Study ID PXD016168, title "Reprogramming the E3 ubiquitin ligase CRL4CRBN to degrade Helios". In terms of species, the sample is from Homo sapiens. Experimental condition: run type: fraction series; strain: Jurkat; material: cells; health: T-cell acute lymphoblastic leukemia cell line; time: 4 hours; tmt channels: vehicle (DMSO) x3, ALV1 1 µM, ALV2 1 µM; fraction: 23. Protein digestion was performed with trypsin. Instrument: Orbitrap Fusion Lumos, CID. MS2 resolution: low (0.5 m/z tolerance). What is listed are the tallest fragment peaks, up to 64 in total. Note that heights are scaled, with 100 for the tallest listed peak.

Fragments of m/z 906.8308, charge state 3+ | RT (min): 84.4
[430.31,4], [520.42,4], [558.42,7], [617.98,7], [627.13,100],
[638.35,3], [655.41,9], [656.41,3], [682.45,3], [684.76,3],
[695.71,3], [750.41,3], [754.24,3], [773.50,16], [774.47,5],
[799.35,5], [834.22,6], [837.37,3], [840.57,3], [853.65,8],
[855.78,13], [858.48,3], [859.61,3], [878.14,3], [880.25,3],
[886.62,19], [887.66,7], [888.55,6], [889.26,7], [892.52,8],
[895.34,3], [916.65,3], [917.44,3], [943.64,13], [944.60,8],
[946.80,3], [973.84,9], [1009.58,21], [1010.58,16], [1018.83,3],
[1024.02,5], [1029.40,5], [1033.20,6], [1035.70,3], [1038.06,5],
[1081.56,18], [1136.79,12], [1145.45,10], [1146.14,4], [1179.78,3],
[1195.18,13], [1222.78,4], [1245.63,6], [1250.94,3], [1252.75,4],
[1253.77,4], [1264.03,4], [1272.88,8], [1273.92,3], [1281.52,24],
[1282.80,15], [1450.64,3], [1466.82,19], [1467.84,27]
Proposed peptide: (tmt)-TVQSQIGPPLTDSRPLGSPPNATR
Assignment confidence: confident
Modified residues: a TMT 6/10/11-plex tag on the N-terminus
Precursor mass error: +1.6 ppm
Cleavages seen: 9 of 23
Neutral mass: 2717.471 Da
Matched peaks:
[430.31,4] <b2>, [520.42,4] <?>, [558.42,7] <?>, [617.98,7] <?>, [627.13,100] <y12(2+)>,
[638.35,3] <y6-17>, [655.41,9] <y6>, [656.41,3] <y6 M+1>, [682.45,3] <?>, [684.76,3] <?>,
[695.71,3] <?>, [750.41,3] <?>, [754.24,3] <?>, [773.50,16] <b5>, [774.47,5] <b5 M+1>,
[799.35,5] <?>, [834.22,6] <?>, [837.37,3] <?>, [840.57,3] <?>, [853.65,8] <?>,
[855.78,13] <b14(2+)>, [858.48,3] <?>, [859.61,3] <?>, [878.14,3] <?>, [880.25,3] <?>,
[886.62,19] <b6>, [887.66,7] <b6 M+1>, [888.55,6] <?>, [889.26,7] <?>, [892.52,8] <?>,
[895.34,3] <?>, [916.65,3] <?>, [917.44,3] <?>, [943.64,13] <b7>, [944.60,8] <b7 M+1>,
[946.80,3] <?>, [973.84,9] <y19(2+)>, [1009.58,21] <y10>, [1010.58,16] <y10 M+1>, [1018.83,3] <?>,
[1024.02,5] <?>, [1029.40,5] <?>, [1033.20,6] <?>, [1035.70,3] <?>, [1038.06,5] <?>,
[1081.56,18] <y21(2+) or b19(2+)>, [1136.79,12] <?>, [1145.45,10] <y22(2+)>, [1146.14,4] <?>, [1179.78,3] <?>,
[1195.18,13] <?>, [1222.78,4] <?>, [1245.63,6] <?>, [1250.94,3] <b10>, [1252.75,4] <y12>,
[1253.77,4] <y12 M+1>, [1264.03,4] <?>, [1272.88,8] <b23(2+)>, [1273.92,3] <?>, [1281.52,24] <?>,
[1282.80,15] <?>, [1450.64,3] <?>, [1466.82,19] <b12>, [1467.84,27] <?>